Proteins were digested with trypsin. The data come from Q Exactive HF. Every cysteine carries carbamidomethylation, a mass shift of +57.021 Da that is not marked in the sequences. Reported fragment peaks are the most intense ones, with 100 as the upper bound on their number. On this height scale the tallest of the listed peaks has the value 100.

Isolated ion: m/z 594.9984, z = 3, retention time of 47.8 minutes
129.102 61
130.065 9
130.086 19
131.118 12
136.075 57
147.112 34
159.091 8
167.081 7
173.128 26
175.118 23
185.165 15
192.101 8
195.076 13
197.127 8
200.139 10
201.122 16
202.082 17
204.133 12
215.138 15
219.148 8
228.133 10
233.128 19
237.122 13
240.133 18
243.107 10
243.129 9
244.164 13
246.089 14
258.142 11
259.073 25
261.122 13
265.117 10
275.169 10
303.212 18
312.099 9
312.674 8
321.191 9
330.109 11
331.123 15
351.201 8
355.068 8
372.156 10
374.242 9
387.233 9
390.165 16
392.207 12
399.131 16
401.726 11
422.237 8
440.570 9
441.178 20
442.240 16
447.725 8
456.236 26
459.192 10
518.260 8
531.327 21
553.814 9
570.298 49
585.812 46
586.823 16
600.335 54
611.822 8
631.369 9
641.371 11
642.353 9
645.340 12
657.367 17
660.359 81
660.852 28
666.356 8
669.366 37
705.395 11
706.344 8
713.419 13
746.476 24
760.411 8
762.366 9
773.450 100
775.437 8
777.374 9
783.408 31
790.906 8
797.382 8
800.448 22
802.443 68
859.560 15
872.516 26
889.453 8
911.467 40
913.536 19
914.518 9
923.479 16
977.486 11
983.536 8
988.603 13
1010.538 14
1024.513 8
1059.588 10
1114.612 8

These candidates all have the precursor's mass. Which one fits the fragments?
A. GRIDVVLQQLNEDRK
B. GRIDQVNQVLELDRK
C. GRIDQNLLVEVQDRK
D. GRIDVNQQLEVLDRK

(B)
Matches among the b and y ions: 3 for A, 15 for B, 4 for C and 9 for D.

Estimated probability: 0.99
Marked peaks: 129.102: y1-18 | 130.086: y1-17 | 147.112: y1 | 303.212: y2 | 392.207: b7^2 | 442.240: b4 | 447.725: b8-17^2 | 456.236: b8^2 | 531.327: y4 | 570.298: b5 | 641.371: a6 | 642.353: y5-18 | 660.359: y5 | 669.366: b6 | 773.450: y6 | 783.408: b7 | 872.516: y7 | 911.467: b8 | 1010.538: b9 | 1114.612: y9
Looks chimeric with: ESMNPYEKPPSVAFGK, charge 3, m/z 594.29; its peaks: 204.133: y2 | 351.201: y3 | 422.237: y4 | 705.395: y7 | 802.443: y8